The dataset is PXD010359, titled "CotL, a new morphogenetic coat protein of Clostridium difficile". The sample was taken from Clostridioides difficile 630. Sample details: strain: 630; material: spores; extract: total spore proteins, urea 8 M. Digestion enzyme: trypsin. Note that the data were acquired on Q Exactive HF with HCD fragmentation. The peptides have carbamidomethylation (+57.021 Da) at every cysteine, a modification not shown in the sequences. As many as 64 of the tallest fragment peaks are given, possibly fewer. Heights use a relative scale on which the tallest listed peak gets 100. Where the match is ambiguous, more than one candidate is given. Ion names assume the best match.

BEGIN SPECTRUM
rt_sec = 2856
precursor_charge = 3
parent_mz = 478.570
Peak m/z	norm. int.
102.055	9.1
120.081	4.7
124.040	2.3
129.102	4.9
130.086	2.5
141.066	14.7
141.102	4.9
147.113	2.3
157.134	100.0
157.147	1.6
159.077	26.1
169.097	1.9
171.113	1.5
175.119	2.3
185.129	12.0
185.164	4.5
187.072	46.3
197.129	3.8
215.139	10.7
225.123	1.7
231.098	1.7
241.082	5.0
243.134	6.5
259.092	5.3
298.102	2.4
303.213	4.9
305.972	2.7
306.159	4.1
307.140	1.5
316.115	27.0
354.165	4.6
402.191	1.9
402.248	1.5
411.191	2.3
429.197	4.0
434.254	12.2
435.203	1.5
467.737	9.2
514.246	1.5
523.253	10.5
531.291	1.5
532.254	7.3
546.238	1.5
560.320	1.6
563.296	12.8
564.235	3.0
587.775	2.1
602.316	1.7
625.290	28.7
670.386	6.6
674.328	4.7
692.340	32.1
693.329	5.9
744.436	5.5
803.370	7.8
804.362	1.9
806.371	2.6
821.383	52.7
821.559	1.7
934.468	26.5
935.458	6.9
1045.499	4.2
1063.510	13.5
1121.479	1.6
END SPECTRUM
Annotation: 147.113 is y1, 303.213 is y2, 434.254 is y3, 563.296 is y4, 692.340 is y5, 821.383 is y6, 411.191 is y6++, 934.468 is y7, 467.737 is y7++, 1063.510 is y8, 532.254 is y8++, 625.290 is y10++, 185.129 is b2, 129.102 is y1-H2O, 130.086 is y1-NH3, 674.328 is y5-H2O, 803.370 is y6-H2O, 804.362 is y6-NH3, 402.191 is y6-H2O++, 1045.499 is y8-H2O, 523.253 is y8-H2O++, 587.775 is y9-H2O++, 157.134 is a2, 159.077 is internal-GE-CO, 171.113 is internal-IG, 187.072 is internal-GE, 215.139 is internal-EL-CO, 225.123 is internal-EL-H2O, 231.098 is internal-EE-CO, 241.082 is internal-EE-H2O, 243.134 is internal-EL, 259.092 is internal-EE, 298.102 is internal-GEE-H2O, 316.115 is internal-GEE, 429.197 is internal-IGEE, 546.238 is internal-EEMR, 102.055 is immonium E
Suggested sequence: AIGEELEEEMRK
Confidence in the match: 99%
PTMs: none
Calculated mass: 1432.6868 Da
Bonds covered: 9 of 11
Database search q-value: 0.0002